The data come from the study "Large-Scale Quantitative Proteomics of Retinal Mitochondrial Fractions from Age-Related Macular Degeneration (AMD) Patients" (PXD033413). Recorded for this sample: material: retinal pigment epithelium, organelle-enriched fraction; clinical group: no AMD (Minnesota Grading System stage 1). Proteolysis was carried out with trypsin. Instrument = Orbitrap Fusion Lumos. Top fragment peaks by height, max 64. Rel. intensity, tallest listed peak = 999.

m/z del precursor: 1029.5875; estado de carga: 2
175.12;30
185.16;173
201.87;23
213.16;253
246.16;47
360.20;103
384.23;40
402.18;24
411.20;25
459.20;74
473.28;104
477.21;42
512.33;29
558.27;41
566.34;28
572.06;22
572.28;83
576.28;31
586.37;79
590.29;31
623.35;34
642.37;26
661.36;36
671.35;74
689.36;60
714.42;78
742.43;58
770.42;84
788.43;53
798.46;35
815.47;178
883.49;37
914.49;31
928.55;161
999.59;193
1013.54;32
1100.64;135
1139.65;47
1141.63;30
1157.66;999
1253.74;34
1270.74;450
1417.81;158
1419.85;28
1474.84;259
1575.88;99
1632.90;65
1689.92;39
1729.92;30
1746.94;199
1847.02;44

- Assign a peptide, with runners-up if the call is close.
  * VLVGGGTGFIGTALTQLLNAR [99%]

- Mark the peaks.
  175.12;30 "y(1)"
185.16;173 "a(2)"
201.87;23 "n/a"
213.16;253 "b(2)"
246.16;47 "y(2)"
360.20;103 "y(3)"
384.23;40 "n/a"
402.18;24 "n/a"
411.20;25 "n/a"
459.20;74 "n/a"
473.28;104 "y(4)"
477.21;42 "n/a"
512.33;29 "n/a"
558.27;41 "n/a"
566.34;28 "n/a"
572.06;22 "n/a"
572.28;83 "n/a"
576.28;31 "n/a"
586.37;79 "y(5)"
590.29;31 "n/a"
623.35;34 "b(8)-H2O"
642.37;26 "n/a"
661.36;36 "n/a"
671.35;74 "n/a"
689.36;60 "n/a"
714.42;78 "y(6)"
742.43;58 "n/a"
770.42;84 "b(9)-H2O"
788.43;53 "b(9)"
798.46;35 "y(7)-NH3"
815.47;178 "y(7)"
883.49;37 "b(10)-H2O"
914.49;31 "n/a"
928.55;161 "y(8)"
999.59;193 "y(9)"
1013.54;32 "n/a"
1100.64;135 "y(10)"
1139.65;47 "y(11)-H2O"
1141.63;30 "n/a"
1157.66;999 "y(11)"
1253.74;34 "n/a"
1270.74;450 "y(12)"
1417.81;158 "y(13)"
1419.85;28 "n/a"
1474.84;259 "y(14)"
1575.88;99 "y(15)"
1632.90;65 "y(16)"
1689.92;39 "y(17)"
1729.92;30 "y(18)-NH3"
1746.94;199 "y(18)"
1847.02;44 "n/a"